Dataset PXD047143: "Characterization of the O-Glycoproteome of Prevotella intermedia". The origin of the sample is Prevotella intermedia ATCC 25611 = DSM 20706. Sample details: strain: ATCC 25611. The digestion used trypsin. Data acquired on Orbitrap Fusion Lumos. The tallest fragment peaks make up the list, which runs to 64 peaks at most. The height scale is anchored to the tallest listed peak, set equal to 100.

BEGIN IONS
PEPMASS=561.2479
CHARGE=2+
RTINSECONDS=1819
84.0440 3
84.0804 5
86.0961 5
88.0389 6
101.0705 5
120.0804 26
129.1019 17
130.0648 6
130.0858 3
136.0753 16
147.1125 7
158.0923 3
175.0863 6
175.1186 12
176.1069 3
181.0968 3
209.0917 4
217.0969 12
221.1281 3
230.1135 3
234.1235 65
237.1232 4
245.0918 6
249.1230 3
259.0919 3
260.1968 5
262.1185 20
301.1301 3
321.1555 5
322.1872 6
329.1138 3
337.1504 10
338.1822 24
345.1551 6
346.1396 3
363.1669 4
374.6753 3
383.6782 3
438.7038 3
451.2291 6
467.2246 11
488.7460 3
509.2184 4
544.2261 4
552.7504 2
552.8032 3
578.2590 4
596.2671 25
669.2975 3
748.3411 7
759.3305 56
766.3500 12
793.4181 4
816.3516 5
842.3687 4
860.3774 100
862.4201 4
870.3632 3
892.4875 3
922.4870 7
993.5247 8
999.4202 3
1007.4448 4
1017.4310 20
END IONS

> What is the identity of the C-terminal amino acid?
Arginine (R).

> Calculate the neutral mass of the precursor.
In daltons, 1120.481, from (m/z − 1.00728) × 2.

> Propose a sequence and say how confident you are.
1. NFTYEEYR: 99%

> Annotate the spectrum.
imm. E-H2O (84.04); imm. F (120.08); imm. Y (136.08); y1-NH3 (158.09); y1 (175.12); FT-CO internal (221.13); a2 (234.12); b2-NH3 (245.09); FT internal (249.12); EE internal (259.09); b2 (262.12); y2-NH3 (321.16); y2 (338.18); b3-H2O (345.16); b3-NH3 (346.14); b3 (363.17); y3 (467.22); y4-H2O (578.26); y4 (596.27); y5 (759.33); y6-H2O (842.37); y6 (860.38); y7 (1007.44)

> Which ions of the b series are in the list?
b2 and b3.

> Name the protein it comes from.
Chaperone protein HtpG (CTI18_12385, A0A2G8I880), residues 401 to 408; it is shared, with other genes numbering 12.

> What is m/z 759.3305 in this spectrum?
Peak at m/z 759.3305, assigned y5: the last 5 residues (YEEYR), charge 1+.

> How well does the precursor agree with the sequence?
Calculation gives m/z 561.2485, hence an error of -1.2 ppm.